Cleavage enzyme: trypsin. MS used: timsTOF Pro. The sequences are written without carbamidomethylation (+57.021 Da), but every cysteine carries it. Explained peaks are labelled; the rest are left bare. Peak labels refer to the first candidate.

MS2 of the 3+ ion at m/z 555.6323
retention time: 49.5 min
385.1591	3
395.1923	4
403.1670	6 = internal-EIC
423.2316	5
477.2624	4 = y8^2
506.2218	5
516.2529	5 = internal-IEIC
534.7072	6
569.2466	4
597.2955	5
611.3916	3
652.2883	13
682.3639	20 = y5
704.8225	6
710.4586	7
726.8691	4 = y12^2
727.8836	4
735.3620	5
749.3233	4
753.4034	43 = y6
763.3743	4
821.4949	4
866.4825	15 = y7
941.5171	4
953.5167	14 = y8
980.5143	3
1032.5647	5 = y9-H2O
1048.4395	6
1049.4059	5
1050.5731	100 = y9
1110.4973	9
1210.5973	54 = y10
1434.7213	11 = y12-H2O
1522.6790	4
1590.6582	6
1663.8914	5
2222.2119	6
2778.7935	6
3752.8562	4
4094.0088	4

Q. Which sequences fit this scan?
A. VIEICPSLAQEHLR
Chance of being right: 0.99
Close rivals: n/a

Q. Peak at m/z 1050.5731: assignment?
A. m/z 1050.5731: y9, the last 9 residues (PSLAQEHLR), charge 1+.

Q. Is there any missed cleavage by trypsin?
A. None.

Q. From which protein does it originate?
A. 5-formyltetrahydrofolate cyclo-ligase (EDS130_LOCUS6903, A0A813VUP9, Adineta ricciae), residues 299 to 312; the same sequence is also encoded elsewhere (other genes: 5).

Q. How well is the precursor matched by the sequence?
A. Error +2.1 ppm vs. calculated m/z 555.6311.